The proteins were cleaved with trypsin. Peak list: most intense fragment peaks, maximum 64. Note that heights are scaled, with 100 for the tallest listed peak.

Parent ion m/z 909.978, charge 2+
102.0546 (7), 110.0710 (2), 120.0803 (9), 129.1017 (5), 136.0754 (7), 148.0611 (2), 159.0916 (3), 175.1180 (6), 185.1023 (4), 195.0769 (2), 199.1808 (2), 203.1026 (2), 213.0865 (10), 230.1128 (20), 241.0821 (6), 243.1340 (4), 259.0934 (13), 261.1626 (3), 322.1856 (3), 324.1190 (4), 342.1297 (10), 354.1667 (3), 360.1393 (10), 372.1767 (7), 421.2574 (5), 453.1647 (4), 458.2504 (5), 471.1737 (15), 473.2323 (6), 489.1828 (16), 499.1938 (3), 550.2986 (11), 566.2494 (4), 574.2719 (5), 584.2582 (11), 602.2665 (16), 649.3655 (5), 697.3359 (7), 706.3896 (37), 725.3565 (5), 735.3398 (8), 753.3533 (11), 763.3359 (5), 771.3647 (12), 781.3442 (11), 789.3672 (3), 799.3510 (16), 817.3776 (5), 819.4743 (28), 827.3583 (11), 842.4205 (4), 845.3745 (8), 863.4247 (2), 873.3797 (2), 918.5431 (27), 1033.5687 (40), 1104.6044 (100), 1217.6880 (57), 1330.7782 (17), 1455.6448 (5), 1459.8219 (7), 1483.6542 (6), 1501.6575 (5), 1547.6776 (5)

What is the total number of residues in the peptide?
Number of residues: 16.

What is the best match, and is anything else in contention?
ETEELIADVLGVEVFR (prob. 98%)

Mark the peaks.
* 102.0546 = a1
* 120.0803 = imm F
* 175.1180 = y1
* 203.1026 = a2
* 213.0865 = b2-H2O
* 241.0821 = int(EE-H2O)
* 243.1340 = int(EL)
* 259.0934 = int(EE)
* 322.1856 = y2
* 342.1297 = b3-H2O
* 354.1667 = int(EEL-H2O)
* 360.1393 = b3
* 372.1767 = int(EEL)
* 421.2574 = y3
* 471.1737 = b4-H2O
* 489.1828 = b4
* 550.2986 = y4
* 574.2719 = a5
* 584.2582 = b5-H2O
* 602.2665 = b5
* 649.3655 = y5
* 697.3359 = b6-H2O
* 706.3896 = y6
* 819.4743 = y7
* 918.5431 = y8
* 1033.5687 = y9
* 1104.6044 = y10
* 1217.6880 = y11
* 1330.7782 = y12
* 1459.8219 = y13

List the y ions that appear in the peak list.
y1, y2, y3, y4, y5, y6, y7, y8, y9, y10, y11, y12 and y13.

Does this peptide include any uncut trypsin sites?
Missed sites: 0.

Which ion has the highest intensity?
It is y10 at m/z 1104.6044: the last 10 residues (ADVLGVEVFR), charge 1+.